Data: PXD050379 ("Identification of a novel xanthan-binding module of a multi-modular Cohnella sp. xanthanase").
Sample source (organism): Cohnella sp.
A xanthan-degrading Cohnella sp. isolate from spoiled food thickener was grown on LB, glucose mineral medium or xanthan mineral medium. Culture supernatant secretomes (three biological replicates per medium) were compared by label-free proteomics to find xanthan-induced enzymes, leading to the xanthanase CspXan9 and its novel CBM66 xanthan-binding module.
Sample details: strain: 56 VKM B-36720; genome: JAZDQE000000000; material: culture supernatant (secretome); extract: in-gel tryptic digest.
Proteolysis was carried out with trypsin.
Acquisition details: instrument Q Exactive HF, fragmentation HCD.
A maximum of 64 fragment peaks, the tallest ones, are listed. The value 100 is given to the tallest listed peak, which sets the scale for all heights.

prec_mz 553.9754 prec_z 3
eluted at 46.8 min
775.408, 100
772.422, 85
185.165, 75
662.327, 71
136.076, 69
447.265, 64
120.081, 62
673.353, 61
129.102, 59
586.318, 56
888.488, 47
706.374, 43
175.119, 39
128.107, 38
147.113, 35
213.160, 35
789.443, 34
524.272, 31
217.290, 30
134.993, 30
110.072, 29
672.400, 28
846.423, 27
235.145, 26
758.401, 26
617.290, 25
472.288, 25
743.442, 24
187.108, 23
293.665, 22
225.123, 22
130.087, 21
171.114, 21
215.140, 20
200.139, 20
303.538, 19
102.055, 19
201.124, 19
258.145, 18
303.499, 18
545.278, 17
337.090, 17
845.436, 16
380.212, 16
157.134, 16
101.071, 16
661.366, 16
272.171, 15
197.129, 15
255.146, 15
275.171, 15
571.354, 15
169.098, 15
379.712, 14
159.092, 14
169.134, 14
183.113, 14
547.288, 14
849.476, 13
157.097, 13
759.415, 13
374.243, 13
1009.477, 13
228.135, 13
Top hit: QRYVDLIVSPDVQK (confident)
PTMs: none | Calculated monoisotopic mass: 1658.8992 Da | Precursor error: +3.1 ppm | Bond coverage: 8 of 13 | Protein match: Lysine--tRNA ligase (lysS, A0ABT6TR65) | Residues whose order the peaks leave open: Q1-D5, P10-D11
Fragment annotation:
147.113  y1
275.171  y2
374.243  y3
586.318  y5
293.665  y5^2+
673.353  y6
772.422  y7
662.327  b5
775.408  b6
888.488  b7
129.102  y1-H2O
130.087  y1-NH3
258.145  y2-NH3
101.071  a1
136.076  imm. Y